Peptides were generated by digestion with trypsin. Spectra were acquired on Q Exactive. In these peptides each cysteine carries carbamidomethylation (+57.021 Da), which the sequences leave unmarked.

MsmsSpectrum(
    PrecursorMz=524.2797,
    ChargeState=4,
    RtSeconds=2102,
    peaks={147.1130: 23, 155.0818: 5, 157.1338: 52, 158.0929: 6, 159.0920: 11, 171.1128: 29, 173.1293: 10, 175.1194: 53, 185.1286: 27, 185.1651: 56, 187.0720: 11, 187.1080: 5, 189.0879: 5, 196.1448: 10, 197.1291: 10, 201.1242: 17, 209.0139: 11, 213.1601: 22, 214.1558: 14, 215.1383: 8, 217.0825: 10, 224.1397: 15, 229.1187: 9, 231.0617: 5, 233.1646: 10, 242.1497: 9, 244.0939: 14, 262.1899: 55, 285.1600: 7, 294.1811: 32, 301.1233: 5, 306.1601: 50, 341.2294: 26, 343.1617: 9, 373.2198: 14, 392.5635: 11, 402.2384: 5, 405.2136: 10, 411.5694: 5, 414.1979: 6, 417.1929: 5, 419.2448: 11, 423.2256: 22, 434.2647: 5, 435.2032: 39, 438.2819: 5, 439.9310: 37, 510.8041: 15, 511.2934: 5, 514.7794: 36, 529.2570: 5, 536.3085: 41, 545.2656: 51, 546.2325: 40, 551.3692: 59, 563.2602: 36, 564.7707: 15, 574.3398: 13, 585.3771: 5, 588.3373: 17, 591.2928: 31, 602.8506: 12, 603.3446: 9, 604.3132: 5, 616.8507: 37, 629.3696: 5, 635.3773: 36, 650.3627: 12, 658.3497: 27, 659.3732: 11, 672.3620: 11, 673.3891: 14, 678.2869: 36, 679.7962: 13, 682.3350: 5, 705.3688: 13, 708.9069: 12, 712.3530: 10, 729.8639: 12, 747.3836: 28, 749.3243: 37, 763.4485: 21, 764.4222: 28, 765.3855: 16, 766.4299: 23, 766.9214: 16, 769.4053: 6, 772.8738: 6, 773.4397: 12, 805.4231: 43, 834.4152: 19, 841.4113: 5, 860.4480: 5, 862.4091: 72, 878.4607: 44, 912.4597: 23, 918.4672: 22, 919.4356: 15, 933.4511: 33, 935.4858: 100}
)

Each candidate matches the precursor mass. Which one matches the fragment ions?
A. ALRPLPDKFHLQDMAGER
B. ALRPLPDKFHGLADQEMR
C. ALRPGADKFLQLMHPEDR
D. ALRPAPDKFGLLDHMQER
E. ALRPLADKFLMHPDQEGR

Result: B, ALRPLPDKFHGLADQEMR. Matched b and y ions stand at 14 for A, 21 for B, 4 for C, 8 for D and 5 for E.

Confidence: near certain, 99%
Fragment ions: 175.1194 is y1+, 306.1601 is y2+, 435.2032 is y3+, 563.2602 is y4+, 678.2869 is y5+, 749.3243 is y6+, 862.4091 is y7+, 919.4356 is y8+, 185.1286 is b2+, 341.2294 is b3+, 438.2819 is b4+, 551.3692 is b5+, 763.4485 is b7+, 588.3373 is b10++, 392.5635 is b10+++, 616.8507 is b11++, 411.5694 is b11+++, 673.3891 is b12++, 708.9069 is b13++, 766.4299 is b14++, 511.2934 is b14+++, 158.0929 is y1-NH3+, 417.1929 is y3-H2O+, 546.2325 is y4-NH3+, 373.2198 is b7-H2O++, 510.8041 is b9-H2O++, 157.1338 is a2+, 242.1497 is internal GLA, 423.2256 is internal PLPD, 682.3350 is internal PDKFHG